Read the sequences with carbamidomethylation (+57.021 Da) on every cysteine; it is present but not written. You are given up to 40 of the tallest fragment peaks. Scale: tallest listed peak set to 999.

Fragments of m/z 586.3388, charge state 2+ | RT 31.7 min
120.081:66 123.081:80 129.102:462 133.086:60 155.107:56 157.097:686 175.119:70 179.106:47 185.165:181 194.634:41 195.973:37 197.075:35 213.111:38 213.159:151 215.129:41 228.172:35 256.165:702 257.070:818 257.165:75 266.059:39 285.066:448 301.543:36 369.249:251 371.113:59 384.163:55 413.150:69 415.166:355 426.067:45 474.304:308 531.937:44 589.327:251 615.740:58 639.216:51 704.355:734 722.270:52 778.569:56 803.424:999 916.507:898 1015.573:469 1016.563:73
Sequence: (carb)-IVLVDDSIVR
Confidence: near certain, 99%
Mods: carbamylation on the N-terminus
Calculated mass: 1170.6608 Da
Precursor error: +1.9 ppm
Intensity explained: 69%
From protein: Amidophosphoribosyltransferase (PPAT, Q06203)
Protein positions: 385-394
Species: Homo sapiens
Precursor neutral mass: 1170.663 Da
Fragment assignments: 175.119: y1, 474.304: y4, 589.327: y5, 704.355: y6, 803.424: y7, 916.507: y8, 1015.573: y9, 157.097: b1, 256.165: b2, 369.249: b3, 129.102: a1, 228.172: a2, 185.165: VL-CO internal, 213.159: VL internal

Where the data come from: Derived from Homo sapiens. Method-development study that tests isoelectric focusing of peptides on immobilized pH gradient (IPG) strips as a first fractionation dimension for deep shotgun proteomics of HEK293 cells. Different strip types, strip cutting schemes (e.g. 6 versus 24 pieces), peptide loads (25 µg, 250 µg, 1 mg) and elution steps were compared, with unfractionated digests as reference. Experimental condition: run type: fraction series; strain: HEK293; material: cells; fraction: 02. The digestion used trypsin. Peptides were fragmented with HCD.